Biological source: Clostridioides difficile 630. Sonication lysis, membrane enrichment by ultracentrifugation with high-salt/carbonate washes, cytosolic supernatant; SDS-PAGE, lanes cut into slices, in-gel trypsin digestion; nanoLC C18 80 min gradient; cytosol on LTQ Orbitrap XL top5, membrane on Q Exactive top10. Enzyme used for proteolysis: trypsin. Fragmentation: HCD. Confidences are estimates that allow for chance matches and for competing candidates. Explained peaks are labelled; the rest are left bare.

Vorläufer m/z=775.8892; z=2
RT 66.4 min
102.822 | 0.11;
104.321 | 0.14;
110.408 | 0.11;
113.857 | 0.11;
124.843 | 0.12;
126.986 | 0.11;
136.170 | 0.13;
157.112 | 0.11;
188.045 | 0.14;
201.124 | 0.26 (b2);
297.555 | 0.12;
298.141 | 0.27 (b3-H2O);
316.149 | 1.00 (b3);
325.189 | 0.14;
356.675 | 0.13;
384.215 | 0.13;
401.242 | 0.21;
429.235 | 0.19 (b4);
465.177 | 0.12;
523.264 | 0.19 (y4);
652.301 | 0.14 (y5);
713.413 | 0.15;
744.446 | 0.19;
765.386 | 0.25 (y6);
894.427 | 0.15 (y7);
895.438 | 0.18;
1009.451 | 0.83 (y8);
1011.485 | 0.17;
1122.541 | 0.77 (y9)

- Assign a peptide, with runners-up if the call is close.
  LSDILDELEFSNR
ID confidence: firm, 99%

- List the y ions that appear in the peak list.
  y4, y5, y6, y7, y8 and y9.

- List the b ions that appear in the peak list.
  b2, b3 and b4.